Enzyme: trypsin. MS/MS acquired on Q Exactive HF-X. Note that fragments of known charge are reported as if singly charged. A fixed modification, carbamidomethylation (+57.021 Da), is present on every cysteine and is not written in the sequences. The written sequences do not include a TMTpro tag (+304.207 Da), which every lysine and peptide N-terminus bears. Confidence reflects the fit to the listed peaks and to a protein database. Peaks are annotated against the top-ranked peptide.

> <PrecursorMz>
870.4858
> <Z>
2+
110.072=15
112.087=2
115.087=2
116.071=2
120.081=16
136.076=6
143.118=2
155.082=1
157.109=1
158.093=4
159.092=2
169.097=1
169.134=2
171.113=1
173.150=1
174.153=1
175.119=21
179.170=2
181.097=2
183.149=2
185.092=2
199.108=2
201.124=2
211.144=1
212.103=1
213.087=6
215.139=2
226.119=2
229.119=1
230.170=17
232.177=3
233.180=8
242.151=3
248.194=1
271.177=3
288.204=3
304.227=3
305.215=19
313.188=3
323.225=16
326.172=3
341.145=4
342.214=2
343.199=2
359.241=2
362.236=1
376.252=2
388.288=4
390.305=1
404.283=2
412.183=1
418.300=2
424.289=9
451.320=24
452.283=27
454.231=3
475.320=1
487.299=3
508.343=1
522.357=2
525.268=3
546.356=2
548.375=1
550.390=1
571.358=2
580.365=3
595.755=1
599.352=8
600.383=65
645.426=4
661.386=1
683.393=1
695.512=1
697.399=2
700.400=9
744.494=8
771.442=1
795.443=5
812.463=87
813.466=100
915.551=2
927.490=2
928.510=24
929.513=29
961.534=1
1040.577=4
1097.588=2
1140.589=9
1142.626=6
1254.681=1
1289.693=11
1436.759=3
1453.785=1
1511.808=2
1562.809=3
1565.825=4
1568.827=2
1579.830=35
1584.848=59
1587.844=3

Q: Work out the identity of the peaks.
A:
| m/z | ion |
|---|---|
| 112.087 | immonium R-NH3 |
| 120.081 | immonium F |
| 157.109 | y1-H2O |
| 158.093 | y1-NH3 |
| 175.119 | y1 |
| 271.177 | y2-NH3 |
| 288.204 | y2 |
| 305.215 | cleaved tag |
| 313.188 | LQA internal |
| 326.172 | LDP internal |
| 342.214 | y3-NH3 |
| 359.241 | y3 |
| 424.289 | a1 |
| 452.283 | b1 |
| 454.231 | PDLQ internal |
| 487.299 | y4 |
| 525.268 | PDLQA internal |
| 571.358 | a2 |
| 599.352 | b2 |
| 600.383 | y5 |
| 697.399 | y6-H2O |
| 700.400 | b3 |
| 795.443 | y7-NH3 |
| 812.463 | y7 |
| 927.490 | y8 |
| 928.510 | b5 |
| 1040.577 | y9 |
| 1140.589 | b7 |

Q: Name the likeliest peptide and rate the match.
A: FFTLDPDLQALR
Confidence in the match: confident

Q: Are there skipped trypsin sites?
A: No site was missed.